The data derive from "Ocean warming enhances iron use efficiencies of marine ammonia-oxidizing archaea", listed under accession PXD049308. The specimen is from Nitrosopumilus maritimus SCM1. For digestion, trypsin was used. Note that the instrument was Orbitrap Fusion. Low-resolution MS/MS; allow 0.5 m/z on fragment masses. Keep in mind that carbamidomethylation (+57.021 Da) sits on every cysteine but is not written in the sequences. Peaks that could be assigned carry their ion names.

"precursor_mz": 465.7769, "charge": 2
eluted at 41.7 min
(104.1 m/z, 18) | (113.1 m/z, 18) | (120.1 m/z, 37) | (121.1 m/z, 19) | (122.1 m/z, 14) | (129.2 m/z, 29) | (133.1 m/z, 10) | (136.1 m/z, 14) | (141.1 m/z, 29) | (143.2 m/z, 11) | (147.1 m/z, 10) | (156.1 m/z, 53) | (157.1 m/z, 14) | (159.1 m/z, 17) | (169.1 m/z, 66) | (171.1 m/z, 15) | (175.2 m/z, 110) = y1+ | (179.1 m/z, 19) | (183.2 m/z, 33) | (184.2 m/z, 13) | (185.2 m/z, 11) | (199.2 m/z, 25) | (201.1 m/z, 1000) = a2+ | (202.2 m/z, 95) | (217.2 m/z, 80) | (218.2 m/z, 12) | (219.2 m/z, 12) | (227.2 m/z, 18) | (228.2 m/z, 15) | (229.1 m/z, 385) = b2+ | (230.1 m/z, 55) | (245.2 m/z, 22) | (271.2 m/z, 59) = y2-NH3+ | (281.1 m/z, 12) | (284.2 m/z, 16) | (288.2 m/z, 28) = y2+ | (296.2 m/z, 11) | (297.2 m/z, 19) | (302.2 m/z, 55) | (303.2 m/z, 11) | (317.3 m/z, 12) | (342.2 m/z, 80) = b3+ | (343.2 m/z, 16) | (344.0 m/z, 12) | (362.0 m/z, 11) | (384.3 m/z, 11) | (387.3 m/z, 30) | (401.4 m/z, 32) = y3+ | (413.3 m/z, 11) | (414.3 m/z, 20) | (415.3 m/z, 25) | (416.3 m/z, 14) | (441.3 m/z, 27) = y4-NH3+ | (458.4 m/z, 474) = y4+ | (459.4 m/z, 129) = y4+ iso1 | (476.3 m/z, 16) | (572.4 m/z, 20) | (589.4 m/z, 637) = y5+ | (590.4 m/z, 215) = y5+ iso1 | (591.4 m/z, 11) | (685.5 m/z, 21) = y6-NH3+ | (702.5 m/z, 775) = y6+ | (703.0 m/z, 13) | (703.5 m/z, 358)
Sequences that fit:
#1 DILMGLIR (99%)
Molecular formula: C41H75N11O11S
Calculated monoisotopic mass: 929.5368 Da
Mass error: +2.6 ppm
Matched intensity: 73%
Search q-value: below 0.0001
Species: Nitrosopumilus maritimus
Order not fixed by the main ion series: D1-I2